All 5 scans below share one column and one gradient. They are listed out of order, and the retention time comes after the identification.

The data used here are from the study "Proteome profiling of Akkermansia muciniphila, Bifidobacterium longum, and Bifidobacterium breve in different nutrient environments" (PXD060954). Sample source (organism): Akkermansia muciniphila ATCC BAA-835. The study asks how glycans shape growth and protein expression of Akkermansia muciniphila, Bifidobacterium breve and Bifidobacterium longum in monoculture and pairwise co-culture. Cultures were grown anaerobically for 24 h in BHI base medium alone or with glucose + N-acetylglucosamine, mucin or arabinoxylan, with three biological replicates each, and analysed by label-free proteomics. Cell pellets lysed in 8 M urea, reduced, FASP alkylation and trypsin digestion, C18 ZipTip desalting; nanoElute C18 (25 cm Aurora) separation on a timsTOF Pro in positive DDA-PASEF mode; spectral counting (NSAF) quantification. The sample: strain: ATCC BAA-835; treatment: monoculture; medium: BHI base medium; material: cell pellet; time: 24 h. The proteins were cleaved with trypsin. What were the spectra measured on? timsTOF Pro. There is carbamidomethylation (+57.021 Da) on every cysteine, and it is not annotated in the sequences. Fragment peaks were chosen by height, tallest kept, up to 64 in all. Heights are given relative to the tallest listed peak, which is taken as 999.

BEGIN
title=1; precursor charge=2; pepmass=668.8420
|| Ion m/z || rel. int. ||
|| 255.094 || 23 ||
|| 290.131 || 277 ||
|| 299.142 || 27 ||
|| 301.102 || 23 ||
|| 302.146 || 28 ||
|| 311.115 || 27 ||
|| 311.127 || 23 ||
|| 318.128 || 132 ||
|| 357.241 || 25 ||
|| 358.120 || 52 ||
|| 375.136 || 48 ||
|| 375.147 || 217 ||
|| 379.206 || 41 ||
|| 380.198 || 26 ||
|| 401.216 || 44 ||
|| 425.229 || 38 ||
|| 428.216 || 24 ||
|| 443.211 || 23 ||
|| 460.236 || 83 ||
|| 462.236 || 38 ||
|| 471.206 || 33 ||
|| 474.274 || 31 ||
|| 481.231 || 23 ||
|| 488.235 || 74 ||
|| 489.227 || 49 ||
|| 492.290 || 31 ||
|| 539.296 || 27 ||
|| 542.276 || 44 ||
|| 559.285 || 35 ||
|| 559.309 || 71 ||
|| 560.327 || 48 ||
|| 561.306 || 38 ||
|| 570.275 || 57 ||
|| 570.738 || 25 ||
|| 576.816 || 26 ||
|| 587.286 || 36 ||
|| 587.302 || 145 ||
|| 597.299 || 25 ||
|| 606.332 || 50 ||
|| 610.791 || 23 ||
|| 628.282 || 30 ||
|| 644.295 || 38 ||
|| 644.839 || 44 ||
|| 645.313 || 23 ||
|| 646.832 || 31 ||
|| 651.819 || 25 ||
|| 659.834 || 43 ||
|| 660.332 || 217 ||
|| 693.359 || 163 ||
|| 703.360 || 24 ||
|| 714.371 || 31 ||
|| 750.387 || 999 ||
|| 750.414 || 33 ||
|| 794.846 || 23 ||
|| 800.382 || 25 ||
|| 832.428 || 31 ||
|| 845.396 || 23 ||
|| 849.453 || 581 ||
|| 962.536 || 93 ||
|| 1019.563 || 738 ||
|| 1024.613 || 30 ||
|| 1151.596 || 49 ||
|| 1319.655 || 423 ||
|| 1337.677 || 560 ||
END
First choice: WMGLVGSNIFGR
Confidence in the match: 99%
Next best: none close
Peaks accounted for: 750.387 is y7; 1019.563 is y10; 849.453 is y8; 290.131 is a2; 660.332 is parent-17^2+; 375.147 is b3; 693.359 is y6; 587.302 is b5; 318.128 is b2; 962.536 is y9; 460.236 is a4; 488.235 is b4; 606.332 is y5; 659.834 is parent-18^2+; 379.206 is y3; 425.229 is y8^2+; 462.236 is internal-SNIF; 832.428 is y8-17; 492.290 is y4; 845.396 is b8
Eluted at 23.5 min

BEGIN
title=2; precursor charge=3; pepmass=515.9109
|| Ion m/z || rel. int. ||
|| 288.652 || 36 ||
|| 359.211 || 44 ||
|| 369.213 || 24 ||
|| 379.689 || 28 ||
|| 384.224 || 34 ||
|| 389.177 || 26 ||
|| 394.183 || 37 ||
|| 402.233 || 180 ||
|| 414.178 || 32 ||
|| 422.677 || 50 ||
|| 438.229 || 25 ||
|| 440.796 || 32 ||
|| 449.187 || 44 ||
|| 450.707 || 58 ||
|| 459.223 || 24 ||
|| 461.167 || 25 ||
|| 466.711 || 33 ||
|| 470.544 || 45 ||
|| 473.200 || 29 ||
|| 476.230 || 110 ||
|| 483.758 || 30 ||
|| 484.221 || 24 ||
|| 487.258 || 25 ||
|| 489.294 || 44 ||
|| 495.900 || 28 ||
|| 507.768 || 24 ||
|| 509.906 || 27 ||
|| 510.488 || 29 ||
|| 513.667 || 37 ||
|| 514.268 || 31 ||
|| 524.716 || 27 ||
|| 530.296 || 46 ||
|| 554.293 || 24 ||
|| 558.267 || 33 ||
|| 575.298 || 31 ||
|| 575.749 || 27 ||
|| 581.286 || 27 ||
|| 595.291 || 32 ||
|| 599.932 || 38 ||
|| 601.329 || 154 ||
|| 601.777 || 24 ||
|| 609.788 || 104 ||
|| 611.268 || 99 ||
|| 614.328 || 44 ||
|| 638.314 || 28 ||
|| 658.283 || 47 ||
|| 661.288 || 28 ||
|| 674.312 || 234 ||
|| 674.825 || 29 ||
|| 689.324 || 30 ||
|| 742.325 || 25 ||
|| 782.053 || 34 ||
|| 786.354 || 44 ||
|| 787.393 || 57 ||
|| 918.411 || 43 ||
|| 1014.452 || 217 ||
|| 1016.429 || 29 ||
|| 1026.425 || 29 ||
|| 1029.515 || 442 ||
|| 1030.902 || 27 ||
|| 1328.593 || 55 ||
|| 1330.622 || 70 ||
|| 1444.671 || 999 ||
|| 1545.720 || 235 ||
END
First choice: TPEGMKDGEAQPSAK
Confidence in the match: 99%
Next best: none close
Peaks accounted for: 1444.671 is y14; 1545.720 is parent; 674.312 is y13^2+; 402.233 is y4; 601.329 is y6; 609.788 is y12^2+; 787.393 is y8; 1328.593 is b13; 658.283 is internal-PEGMKD; 530.296 is y5; 384.224 is y4-18; 473.200 is b9^2+; 1016.429 is b10; 581.286 is y11^2+; 509.906 is parent-18^3+
Eluted at 7.0 min

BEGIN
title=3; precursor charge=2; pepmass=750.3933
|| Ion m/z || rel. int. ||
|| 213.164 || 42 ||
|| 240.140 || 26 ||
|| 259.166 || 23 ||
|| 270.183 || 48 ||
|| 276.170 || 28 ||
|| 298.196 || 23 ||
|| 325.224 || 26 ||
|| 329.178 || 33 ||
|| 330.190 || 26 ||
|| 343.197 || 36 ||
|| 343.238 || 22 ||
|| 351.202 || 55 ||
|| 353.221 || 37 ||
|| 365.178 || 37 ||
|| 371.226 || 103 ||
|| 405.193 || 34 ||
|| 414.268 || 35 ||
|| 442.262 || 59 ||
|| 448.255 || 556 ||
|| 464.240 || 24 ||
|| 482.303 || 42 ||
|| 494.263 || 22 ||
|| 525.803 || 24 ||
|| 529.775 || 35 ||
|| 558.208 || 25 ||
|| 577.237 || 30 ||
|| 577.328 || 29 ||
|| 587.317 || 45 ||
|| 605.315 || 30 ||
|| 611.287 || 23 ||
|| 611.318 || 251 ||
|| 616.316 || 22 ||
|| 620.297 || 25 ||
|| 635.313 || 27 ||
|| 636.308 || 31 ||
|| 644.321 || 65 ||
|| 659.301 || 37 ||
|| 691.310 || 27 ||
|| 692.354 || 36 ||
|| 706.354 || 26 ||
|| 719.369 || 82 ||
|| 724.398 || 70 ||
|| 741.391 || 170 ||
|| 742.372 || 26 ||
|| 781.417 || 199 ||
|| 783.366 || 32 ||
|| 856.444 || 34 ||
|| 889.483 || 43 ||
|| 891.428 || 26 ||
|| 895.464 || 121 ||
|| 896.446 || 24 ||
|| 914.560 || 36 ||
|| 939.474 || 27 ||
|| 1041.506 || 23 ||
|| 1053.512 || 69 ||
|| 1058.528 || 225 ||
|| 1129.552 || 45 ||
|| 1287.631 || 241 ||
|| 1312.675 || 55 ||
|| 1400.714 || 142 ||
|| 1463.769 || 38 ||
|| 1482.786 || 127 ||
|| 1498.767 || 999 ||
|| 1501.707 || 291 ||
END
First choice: VIGTAYNGLYPGFK
Confidence in the match: 99%
Next best: none close
Peaks accounted for: 448.255 is y4; 611.318 is y5; 1287.631 is y12; 1058.528 is y9; 781.417 is y7; 741.391 is parent-18^2+; 1400.714 is y13; 895.464 is y8; 371.226 is b4; 719.369 is b7; 724.398 is y6; 644.321 is y12^2+; 442.262 is b5; 351.202 is y3; 270.183 is b3; 1129.552 is y10; 587.317 is b6-18; 889.483 is b9; 353.221 is b4-18; 692.354 is y13-17^2+; 343.197 is internal-IGTA; 414.268 is a5; 529.775 is y9^2+; 276.170 is y2-18; 635.313 is y12-18^2+; 1041.506 is y9-17
Eluted at 18.7 min

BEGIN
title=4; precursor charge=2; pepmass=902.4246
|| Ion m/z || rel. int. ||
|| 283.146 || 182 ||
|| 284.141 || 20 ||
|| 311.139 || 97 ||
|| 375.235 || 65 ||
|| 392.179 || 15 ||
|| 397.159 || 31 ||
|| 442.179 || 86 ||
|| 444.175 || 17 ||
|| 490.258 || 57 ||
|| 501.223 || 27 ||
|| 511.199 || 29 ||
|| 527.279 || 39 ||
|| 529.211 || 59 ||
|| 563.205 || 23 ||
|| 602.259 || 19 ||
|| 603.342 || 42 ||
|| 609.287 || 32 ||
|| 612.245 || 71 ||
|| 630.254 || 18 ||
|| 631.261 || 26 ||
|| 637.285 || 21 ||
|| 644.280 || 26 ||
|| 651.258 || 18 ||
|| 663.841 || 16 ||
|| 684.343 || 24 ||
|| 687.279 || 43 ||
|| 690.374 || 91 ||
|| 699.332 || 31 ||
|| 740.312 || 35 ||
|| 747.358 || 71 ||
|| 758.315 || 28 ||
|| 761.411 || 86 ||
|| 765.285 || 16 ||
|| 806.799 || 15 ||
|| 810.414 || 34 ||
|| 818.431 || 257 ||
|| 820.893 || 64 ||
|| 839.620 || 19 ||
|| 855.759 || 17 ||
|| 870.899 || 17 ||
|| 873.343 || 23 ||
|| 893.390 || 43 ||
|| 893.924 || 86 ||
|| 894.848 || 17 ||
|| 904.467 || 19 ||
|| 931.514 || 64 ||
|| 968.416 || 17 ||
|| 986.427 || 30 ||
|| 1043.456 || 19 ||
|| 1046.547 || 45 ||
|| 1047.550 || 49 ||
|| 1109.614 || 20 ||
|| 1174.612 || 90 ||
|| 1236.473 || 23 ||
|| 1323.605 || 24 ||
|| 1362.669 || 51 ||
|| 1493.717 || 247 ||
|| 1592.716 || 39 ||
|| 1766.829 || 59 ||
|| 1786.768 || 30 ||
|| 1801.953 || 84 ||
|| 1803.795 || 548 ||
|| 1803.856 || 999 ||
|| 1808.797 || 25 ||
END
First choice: YFMSTGADLGASLDSLR
Confidence in the match: 90%
Next best: none close
Peaks accounted for: 1803.856 is parent; 818.431 is y8; 1493.717 is y15; 283.146 is a2; 311.139 is b2; 690.374 is y6; 1174.612 is y12; 761.411 is y7; 893.924 is parent-17^2+; 442.179 is b3; 612.245 is b5-18; 747.358 is y15^2+; 375.235 is y3; 931.514 is y9; 820.893 is y16^2+; 529.211 is b4; 490.258 is y4; 1362.669 is y14; 1047.550 is y10 isotope; 1046.547 is y10; 687.279 is b6; 603.342 is y5; 740.312 is b7-18; 986.427 is b9; 511.199 is b4-18; 758.315 is b7; 873.343 is b8; 602.259 is a5; 1043.456 is b10; 630.254 is b5; 968.416 is b9-18
Eluted at 21.5 min

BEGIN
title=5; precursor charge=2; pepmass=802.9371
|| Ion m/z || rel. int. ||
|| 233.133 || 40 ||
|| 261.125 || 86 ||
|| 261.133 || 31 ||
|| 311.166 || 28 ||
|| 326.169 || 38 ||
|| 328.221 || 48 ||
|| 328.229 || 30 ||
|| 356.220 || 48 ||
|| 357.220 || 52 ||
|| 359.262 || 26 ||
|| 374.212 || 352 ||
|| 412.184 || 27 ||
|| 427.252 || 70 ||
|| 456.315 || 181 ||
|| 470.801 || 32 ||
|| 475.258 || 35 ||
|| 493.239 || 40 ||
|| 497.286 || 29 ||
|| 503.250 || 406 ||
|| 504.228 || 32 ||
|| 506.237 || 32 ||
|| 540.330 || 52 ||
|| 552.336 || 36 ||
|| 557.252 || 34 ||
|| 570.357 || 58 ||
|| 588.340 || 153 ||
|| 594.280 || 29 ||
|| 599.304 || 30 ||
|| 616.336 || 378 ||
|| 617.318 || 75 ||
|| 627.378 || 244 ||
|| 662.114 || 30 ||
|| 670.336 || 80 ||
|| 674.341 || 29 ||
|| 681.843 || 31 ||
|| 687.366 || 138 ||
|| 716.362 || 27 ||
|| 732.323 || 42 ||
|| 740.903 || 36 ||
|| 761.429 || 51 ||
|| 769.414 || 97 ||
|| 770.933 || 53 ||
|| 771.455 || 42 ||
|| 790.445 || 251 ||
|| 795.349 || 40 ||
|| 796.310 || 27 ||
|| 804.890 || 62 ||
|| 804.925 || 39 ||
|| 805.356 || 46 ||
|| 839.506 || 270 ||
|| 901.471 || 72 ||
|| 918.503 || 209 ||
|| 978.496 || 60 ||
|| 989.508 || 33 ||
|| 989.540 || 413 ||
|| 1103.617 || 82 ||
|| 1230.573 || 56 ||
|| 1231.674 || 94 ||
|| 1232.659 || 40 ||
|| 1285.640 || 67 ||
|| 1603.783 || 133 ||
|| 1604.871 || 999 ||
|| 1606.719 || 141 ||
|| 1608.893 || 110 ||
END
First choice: M(ox)LLEIAQYGNPVLK
Confidence in the match: 99%
Next best: none close
Peaks accounted for: 1604.871 is parent; 989.540 is y9; 503.250 is b4; 616.336 is b5; 374.212 is b3; 790.445 is y7; 627.378 is y6; 918.503 is y8; 456.315 is y4; 588.340 is a5; 687.366 is b6; 1231.674 is y11; 261.125 is b2; 901.471 is y8-17; 427.252 is internal-LEIA; 978.496 is b8; 570.357 is y5; 770.933 is parent-64^2+; 233.133 is a2; 552.336 is b5-64; 475.258 is a4; 359.262 is y3
Eluted at 20.6 min